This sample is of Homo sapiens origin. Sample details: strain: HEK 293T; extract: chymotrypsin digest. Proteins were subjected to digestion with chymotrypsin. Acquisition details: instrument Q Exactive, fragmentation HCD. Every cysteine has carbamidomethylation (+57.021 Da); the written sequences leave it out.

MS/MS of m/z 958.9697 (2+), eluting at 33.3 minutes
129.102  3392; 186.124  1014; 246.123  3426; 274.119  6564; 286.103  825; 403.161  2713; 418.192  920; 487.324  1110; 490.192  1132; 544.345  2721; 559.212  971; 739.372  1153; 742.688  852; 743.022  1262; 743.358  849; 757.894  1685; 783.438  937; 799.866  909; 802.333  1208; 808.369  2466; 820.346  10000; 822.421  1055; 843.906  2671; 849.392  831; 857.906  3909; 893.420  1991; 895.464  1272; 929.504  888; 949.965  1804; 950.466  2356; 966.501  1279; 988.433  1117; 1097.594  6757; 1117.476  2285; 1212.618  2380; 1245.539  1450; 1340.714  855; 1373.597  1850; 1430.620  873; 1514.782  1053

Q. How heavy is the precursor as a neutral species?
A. Neutral mass: 1915.925 Da; formula: (m/z − 1.00728) × 2.

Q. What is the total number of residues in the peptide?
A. The peptide has 18 residues.

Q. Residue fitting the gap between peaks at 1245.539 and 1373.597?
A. That is a gap of 128.058, so it matches glutamine (Q) (residue mass 128.059).

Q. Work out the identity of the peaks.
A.
int(GK) 186.12
a2 246.12
b2 274.12
b3 403.16
int(SSKD) 418.19
y5 487.32
b4 490.19
y6 544.35
b5-H2O 559.21
y15(2+) 757.89
y8-NH3 783.44
b15-NH3(2+) 799.87
b7-H2O 802.33
b15(2+) 808.37
b7 820.35
y16(2+) 822.42
b16-NH3(2+) 849.39
b16(2+) 857.91
b17(2+) 893.42
y9 929.50
p-H2O(2+) 949.97
p-NH3(2+) 950.47
b9 988.43
y11 1097.59
b10 1117.48
y12 1212.62
b11 1245.54
y13 1340.71
b12 1373.60
b13 1430.62
y15 1514.78

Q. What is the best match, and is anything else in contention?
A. SWESSKDPAEQQGKGVAL (confidence 99%)

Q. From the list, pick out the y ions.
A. y5, y6, y9, y11, y12, y13, y15 and y16.

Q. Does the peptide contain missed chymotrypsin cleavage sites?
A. The count is 1, after W2.

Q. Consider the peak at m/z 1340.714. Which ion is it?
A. m/z 1340.714 represents y13, namely the last 13 residues (KDPAEQQGKGVAL), charge 1+.